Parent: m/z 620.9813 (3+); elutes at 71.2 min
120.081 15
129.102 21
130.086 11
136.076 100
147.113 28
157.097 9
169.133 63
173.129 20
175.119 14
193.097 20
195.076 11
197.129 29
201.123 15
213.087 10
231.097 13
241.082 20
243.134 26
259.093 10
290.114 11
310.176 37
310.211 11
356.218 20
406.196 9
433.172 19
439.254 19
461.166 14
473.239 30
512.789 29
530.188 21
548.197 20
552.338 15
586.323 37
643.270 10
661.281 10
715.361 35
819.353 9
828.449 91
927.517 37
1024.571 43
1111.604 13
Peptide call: EEGYSLASPVLELYYK
Confidence in the match: very strong
Mods: none; Monoisotopic mass: 1859.9193 Da; Error: +1.5 ppm; Explained intensity: 86%; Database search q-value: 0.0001; From protein: Phosphoribosylaminoimidazole-succinocarboxamide synthase (purC, A0A857DIU4); Residues: 108-123; Observed mass: 1859.922 Da; Order not fixed by the main ion series: G3-A7
Peak identities: {"y1-18": 129.102, "y1-17": 130.086, "imm. Y": 136.076, "y1": 147.113, "int PV-28": 169.133, "int SL-28": 173.129, "int PV": 197.129, "int SL": 201.123, "a2": 231.097, "b2-18": 241.082, "int LE": 243.134, "b2": 259.093, "y2": 310.176, "int PVL": 310.211, "int LEL": 356.218, "int ELY": 406.196, "int PVLE": 439.254, "b4-18": 461.166, "y3": 473.239, "y8(2+)": 512.789, "b5-18": 548.197, "int PVLEL": 552.338, "y4": 586.323, "b6-18": 661.281, "y5": 715.361, "b8-18": 819.353, "y6": 828.449, "y7": 927.517, "y8": 1024.571, "y9": 1111.604}

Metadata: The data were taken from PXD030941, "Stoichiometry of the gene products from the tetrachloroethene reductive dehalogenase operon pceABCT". The sample was sourced from Dehalobacter restrictus. Peptides were produced with trypsin as the protease. The mass spectrometer used was Orbitrap Exploris 480, with HCD as the fragmentation method.